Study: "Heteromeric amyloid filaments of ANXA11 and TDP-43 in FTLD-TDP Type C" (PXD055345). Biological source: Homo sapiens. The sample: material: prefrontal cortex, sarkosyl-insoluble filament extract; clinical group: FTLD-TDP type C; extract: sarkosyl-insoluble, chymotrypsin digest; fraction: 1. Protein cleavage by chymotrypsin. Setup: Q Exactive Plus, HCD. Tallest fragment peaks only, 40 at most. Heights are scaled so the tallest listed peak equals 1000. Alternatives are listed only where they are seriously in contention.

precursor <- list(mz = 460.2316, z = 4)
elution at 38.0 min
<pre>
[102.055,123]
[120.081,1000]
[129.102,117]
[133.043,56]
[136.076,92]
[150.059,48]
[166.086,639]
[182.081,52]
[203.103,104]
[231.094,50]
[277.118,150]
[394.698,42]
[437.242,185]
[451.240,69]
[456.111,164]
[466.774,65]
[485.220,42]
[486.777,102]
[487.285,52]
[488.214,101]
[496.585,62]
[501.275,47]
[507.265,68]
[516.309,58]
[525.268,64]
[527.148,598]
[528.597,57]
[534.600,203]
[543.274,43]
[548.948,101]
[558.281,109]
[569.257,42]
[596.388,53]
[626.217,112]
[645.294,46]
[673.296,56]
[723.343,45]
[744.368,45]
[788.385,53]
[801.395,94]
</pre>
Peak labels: y1 +F at 166.09 | y4 +RNA at 507.27 | y6 +SE at 723.34 | b2 +TE at 231.09 | b7 at 788.39 | b7 2+ at 394.70 | b8 2+ +I at 451.24 | b10 2+ +VD at 558.28 | b13 2+ +SER at 744.37 | b13 3+ at 496.59 | b14 2+ +N at 801.40 | b14 3+ at 534.60 | a2 at 203.10 | int(TRDK) at 501.28 | imm E at 102.06 | imm F at 120.08
Proposed sequence: TETRDKGIVDSERNAF
How sure: secure
Modifications: none; Precursor error: +0.4 ppm; Bond coverage: 8 of 15; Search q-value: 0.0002; Organism: Homo sapiens; Precursor neutral mass: 1836.897 Da; Order not shown by the fragments: T1-E2, T3-G7, V9-D10, S11-E12